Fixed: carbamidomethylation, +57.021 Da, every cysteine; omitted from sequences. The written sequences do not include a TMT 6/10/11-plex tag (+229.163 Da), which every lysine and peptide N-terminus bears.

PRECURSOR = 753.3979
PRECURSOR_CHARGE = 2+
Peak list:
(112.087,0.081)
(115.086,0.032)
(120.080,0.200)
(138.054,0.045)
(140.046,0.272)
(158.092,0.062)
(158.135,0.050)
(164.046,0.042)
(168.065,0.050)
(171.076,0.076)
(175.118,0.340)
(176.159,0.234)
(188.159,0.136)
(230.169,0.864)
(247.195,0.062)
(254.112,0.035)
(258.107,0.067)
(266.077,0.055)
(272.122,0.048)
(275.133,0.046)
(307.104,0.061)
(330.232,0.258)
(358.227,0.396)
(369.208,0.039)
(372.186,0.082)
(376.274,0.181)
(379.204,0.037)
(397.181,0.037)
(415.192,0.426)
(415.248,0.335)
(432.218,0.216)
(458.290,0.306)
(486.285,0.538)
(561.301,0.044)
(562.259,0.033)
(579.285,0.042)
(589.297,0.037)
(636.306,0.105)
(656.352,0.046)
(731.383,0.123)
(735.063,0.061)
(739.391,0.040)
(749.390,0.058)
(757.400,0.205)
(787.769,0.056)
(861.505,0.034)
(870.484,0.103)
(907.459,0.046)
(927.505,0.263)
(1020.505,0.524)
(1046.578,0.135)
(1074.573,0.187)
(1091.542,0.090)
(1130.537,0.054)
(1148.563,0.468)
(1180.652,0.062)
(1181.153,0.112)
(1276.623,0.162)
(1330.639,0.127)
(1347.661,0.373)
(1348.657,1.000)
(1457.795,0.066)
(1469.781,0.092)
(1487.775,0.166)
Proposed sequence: QGAP[+15.9949]GTIGFP[+15.9949]GSR
Certainty: 0.75
Other contenders: another sequence or form (confidence 0.25)
Peak annotations:
112.087 → Imm-R-NH3
120.080 → Imm-F
158.092 → y1-NH3
171.076 → int(P[+15.9949]G)
175.118 → y1
230.169 → whole tag
254.112 → int(P[+15.9949]GT-H2O)
258.107 → int(P[+15.9949]GS)
272.122 → int(P[+15.9949]GT)
330.232 → a1
358.227 → b1
415.192 → y4-NH3
415.248 → b2
432.218 → y4
458.290 → a3
486.285 → b3
562.259 → y5-NH3
579.285 → y5
589.297 → int(P[+15.9949]GTIGF)
636.306 → y6
656.352 → b5
731.383 → y7-H2O
739.391 → b6-H2O
749.390 → y7
757.400 → b6
870.484 → b7
907.459 → y9
927.505 → b8
1020.505 → y10
1046.578 → a9
1074.573 → b9
1091.542 → y11
1148.563 → y12

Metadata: Sample species: Nematostella vectensis. Sample conditions: material: decellularized mesoglea (extracellular matrix). Proteins were digested with trypsin. The measurements were made on Q Exactive.